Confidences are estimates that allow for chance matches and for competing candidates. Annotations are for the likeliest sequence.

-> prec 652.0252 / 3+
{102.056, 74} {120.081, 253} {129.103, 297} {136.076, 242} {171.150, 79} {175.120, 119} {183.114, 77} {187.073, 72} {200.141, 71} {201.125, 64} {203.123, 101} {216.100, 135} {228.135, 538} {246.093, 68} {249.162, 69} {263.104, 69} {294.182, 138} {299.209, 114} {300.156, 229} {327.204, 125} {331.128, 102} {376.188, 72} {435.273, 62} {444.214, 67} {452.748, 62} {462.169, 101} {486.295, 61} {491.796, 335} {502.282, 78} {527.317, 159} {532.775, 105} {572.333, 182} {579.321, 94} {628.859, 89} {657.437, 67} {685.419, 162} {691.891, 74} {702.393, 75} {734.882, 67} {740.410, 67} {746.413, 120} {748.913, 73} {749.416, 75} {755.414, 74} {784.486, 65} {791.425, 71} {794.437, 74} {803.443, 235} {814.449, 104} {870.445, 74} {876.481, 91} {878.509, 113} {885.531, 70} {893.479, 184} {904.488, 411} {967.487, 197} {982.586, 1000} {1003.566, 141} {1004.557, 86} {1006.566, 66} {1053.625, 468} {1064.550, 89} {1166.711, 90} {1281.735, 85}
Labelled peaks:
175.120  y1+ +R
435.273  y3+ +FL
572.333  y4+ +H
685.419  y5+ +L
784.486  y6+ +V
885.531  y7+ +T
982.586  y8+ +P
491.796  y8++
1053.625  y9+ +A
527.317  y9++
1166.711  y10+ +I
1281.735  y11+ +D
691.891  y12++ +T
748.913  y13++ +N
228.135  b3+ +AGV
327.204  b4+ +V
740.410  y13-NH3++
200.141  a3+
299.209  a4+
183.114  internal-TV-H2O
201.125  internal-TV
216.100  internal-NT
246.093  internal-MN
300.156  internal-DIA
331.128  internal-NTD
444.214  internal-NTDI
462.169  internal-MNTD
120.081  imm F
749.416  y13++ isotope
Rank 1: AGVVMNTDIAPTVLHFLR [0.99]
Mods: none; Chemical formula: C88H144N24O24S; Calculated monoisotopic mass: 1953.0506 Da; Mass error: +1.6 ppm; Explained intensity: 55%; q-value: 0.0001; Residues the ladder does not order: A1-V3, F16-L17

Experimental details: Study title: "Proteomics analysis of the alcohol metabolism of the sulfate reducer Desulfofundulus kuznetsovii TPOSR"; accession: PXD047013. Taxonomy: Desulfofundulus sp. TPOSR. Protease used: trypsin. Spectra from Orbitrap Exploris 480, fragmentation method HCD.